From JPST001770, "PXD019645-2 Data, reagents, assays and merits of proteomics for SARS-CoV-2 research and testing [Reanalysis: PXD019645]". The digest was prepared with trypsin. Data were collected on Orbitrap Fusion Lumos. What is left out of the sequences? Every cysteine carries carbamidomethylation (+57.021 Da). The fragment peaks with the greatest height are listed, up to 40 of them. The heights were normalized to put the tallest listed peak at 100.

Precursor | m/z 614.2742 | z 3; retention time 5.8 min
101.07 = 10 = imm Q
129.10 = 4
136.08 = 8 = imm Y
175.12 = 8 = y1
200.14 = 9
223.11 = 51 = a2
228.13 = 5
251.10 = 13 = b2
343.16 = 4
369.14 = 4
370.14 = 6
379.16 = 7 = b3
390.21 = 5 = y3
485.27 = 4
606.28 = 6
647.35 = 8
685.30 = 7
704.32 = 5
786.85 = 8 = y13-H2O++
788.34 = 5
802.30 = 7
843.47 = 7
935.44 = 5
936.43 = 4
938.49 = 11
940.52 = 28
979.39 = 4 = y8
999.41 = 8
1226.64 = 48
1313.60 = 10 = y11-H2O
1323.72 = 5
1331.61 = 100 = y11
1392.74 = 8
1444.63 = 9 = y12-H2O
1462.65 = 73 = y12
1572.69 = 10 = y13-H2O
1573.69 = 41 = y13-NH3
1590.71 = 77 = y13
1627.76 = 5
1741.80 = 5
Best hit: SYQMPVRDEESESQR, secure, 99%
Error: -2.7 ppm
Explained intensity: 68%
Backbone bonds with an ion: 6 of 14
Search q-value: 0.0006
Observed mass: 1839.801 Da
Residues the ladder does not order: S1-Y2, P5-R7, D8-E12, S13-Q14